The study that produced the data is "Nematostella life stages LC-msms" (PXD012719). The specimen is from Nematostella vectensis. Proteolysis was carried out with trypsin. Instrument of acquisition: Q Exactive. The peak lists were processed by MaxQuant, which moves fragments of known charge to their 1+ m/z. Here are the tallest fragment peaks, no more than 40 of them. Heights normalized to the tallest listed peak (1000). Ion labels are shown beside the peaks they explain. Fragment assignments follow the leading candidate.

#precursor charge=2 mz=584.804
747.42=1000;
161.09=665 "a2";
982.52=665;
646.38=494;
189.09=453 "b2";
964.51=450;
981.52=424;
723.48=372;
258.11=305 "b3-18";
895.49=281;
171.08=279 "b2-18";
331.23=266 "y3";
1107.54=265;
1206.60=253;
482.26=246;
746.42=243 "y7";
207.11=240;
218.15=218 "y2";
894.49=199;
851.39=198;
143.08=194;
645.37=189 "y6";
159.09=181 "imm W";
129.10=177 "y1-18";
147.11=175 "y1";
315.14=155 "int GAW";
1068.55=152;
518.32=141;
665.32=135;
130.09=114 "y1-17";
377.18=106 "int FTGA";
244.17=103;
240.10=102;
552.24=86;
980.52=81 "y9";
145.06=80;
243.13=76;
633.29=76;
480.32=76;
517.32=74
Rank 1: TSSFTGAWLAK
Assignment confidence: 0.99
Mods: none
Chemical formula: C54H81N13O16
Monoisotopic mass: 1167.5924 Da
Intensity explained: 36%
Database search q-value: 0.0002
Measured neutral mass: 1167.593 Da
Order not fixed by the main ion series: T1-S2, S3-F4, G6-W8